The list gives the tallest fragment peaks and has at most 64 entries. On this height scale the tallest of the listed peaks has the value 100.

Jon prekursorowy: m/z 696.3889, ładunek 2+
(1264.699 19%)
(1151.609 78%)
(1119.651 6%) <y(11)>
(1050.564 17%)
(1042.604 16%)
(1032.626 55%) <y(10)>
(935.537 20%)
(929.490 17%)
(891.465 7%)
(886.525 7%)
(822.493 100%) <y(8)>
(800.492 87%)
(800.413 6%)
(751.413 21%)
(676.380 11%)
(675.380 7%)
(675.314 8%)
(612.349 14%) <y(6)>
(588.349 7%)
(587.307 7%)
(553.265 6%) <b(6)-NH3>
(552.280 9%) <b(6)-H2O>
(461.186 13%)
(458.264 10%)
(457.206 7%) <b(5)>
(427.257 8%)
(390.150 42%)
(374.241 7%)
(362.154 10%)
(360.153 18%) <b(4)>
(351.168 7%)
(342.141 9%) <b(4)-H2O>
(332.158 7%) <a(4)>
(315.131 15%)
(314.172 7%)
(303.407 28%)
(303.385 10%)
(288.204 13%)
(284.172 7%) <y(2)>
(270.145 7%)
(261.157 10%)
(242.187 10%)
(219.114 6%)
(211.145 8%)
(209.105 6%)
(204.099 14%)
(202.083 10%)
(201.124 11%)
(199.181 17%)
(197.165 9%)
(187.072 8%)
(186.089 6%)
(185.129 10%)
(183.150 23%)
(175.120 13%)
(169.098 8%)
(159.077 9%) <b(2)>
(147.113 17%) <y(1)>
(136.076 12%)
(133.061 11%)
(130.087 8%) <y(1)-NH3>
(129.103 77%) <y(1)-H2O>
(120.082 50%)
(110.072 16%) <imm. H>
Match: ASNSPIPLGSLAHK [99%]
Chemical formula: C61H102N18O19; Monoisotopic mass: 1390.7569 Da; Mass error: +4.6 ppm; Cleavages seen: 8 of 13; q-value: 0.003; Measured neutral mass: 1390.763 Da; Specificity: one end was not made by the enzyme

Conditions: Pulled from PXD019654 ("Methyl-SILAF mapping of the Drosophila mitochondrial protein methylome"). Biological source: Drosophila melanogaster. Digestion enzyme: trypsin. Fragmented by HCD.